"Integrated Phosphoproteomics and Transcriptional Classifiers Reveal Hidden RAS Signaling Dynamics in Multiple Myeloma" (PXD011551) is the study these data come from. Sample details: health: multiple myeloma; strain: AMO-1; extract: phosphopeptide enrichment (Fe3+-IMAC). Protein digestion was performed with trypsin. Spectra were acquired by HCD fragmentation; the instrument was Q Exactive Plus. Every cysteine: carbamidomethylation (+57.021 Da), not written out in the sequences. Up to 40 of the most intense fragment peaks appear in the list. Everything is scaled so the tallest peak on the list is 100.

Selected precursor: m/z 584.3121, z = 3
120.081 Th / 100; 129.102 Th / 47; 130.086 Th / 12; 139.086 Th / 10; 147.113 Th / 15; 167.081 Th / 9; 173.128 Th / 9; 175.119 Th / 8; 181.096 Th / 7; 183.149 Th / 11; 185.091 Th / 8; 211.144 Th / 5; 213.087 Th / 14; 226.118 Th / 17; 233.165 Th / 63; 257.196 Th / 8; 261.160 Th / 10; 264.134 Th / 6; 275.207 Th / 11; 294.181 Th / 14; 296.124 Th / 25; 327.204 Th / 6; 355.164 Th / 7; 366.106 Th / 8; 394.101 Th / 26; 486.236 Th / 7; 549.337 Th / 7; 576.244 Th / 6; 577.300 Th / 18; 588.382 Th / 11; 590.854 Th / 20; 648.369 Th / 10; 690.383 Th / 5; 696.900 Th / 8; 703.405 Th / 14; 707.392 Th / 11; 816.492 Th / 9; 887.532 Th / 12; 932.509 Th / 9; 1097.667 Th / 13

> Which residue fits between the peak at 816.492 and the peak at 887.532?
The spacing of 71.040 matches alanine (A), whose residue mass is 71.037.

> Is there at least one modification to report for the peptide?
Yes, the peptide carries phosphorylation on T5.

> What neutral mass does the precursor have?
(m/z − 1.00728) × 3 = 1749.914 Da.

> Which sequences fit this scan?
#1 LFPDT(ph)PLALDANKKK, probability 99%

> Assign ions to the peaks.
120.081 is imm F, 129.102 is y1-H2O, 130.086 is y1-NH3, 147.113 is y1, 183.149 is internal-PL-CO, 185.091 is internal-PD-CO, 211.144 is internal-PL, 213.087 is internal-PD, 233.165 is a2, 257.196 is y2-H2O, 261.160 is b2, 275.207 is y2, 394.101 is internal-PDT(ph), 549.337 is y10 2+, 588.382 is y5, 590.854 is y11-H3PO4 2+, 648.369 is y12-H3PO4 2+, 696.900 is y13-H3PO4 2+, 703.405 is y6, 816.492 is y7, 887.532 is y8, 1097.667 is y10

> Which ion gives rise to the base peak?
What appears at m/z 120.081 is imm F, namely the immonium ion of phenylalanine.